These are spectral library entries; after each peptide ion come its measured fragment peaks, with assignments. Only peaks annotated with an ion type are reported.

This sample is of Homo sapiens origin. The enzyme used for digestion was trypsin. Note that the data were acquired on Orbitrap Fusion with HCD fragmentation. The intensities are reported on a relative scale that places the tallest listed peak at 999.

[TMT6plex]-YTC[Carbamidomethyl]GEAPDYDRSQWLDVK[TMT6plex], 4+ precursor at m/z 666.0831
102.055 | 120 immonium E
159.092 | 265 immonium W
187.071 | 174 int. GE
213.087 | 102 int. PD
230.170 | 492 whole tag
365.239 | 80 a1
376.276 | 707 y1
393.233 | 97 b1
475.344 | 527 y2
494.282 | 166 b2
590.372 | 716 y3
630.868 | 133 y8^2+
654.313 | 305 b3
703.457 | 175 y4
711.335 | 429 b4
769.914 | 368 y10^2+
812.382 | 235 a5
827.427 | 319 y11^2+
840.377 | 937 b5
867.447 | 83 y12-NH3^2+
875.953 | 999 y12^2+
886.891 | 198 b13^2+
979.931 | 92 b14^2+
P(correct): 0.99

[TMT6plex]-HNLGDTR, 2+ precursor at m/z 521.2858
110.071 | 42 immonium H
112.087 | 24 immonium R-NH3
158.092 | 21 y1-NH3
175.119 | 107 y1
230.170 | 309 whole tag
259.140 | 31 y2-NH3
276.166 | 999 y2
339.235 | 21 a1
367.228 | 77 b1
373.183 | 23 y3-H2O
383.706 | 26 b5^2+
481.273 | 59 b2
594.355 | 40 b3
651.377 | 52 b4
675.341 | 40 y6
766.405 | 714 b5
867.455 | 30 b6
P(correct): 0.99

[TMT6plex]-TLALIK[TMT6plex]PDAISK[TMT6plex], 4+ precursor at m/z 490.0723
185.092 | 38 int. PD-CO
213.087 | 203 int. PD
230.170 | 429 whole tag
232.158 | 34 y2^2+
284.124 | 216 int. PDA
331.217 | 44 b1
376.275 | 315 y1
397.205 | 20 int. PDAI
430.257 | 59 y6^2+
444.302 | 124 b2
463.308 | 975 y2
471.349 | 83 int. IK[TMT6plex]
487.344 | 18 a3
515.339 | 404 b3
549.886 | 999 b6^2+
570.345 | 62 int. K[TMT6plex]PD
576.392 | 160 y3
584.434 | 28 int. LIK[TMT6plex]
600.430 | 23 a4
608.887 | 128 y7^2+
628.423 | 440 b4
641.384 | 38 int. K[TMT6plex]PDA
647.430 | 152 y4
655.926 | 430 b8^2+
665.430 | 50 y8^2+
683.429 | 25 int. IK[TMT6plex]PD
691.445 | 270 b9^2+
741.507 | 53 b5
762.456 | 95 y5
841.501 | 19 y6-H2O
859.509 | 216 y6
P(correct): 0.99

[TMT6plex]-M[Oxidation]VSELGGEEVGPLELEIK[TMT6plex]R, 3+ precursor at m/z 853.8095
102.055 | 19 immonium E
175.119 | 47 y1
230.170 | 111 whole tag
323.233 | 19 y3^2+
377.205 | 19 b1
444.298 | 27 y5^2+
613.888 | 35 y8^2+
628.354 | 35 b4-CH4SO
642.398 | 71 y9^2+
691.933 | 53 y10^2+
692.349 | 28 b4
741.431 | 31 b5-CH4SO
756.455 | 30 y11^2+
805.434 | 34 b5
820.974 | 16 y12^2+
832.476 | 999 precursor-CH4SO^3+
847.801 | 19 precursor-H2O^3+
878.001 | 46 y14^2+
887.586 | 20 y5
919.472 | 23 b7
934.545 | 38 y15^2+
984.517 | 21 b8-CH4SO
1016.624 | 20 y6
1042.576 | 45 y17^2+
1048.519 | 36 b8
1092.116 | 39 y18^2+
1113.560 | 64 b9-CH4SO
1177.559 | 31 b9
1212.630 | 29 b10-CH4SO
1226.767 | 48 y8
1269.649 | 20 b11-CH4SO
1276.624 | 15 b10
1283.787 | 85 y9
1382.852 | 19 y10
P(correct): 0.99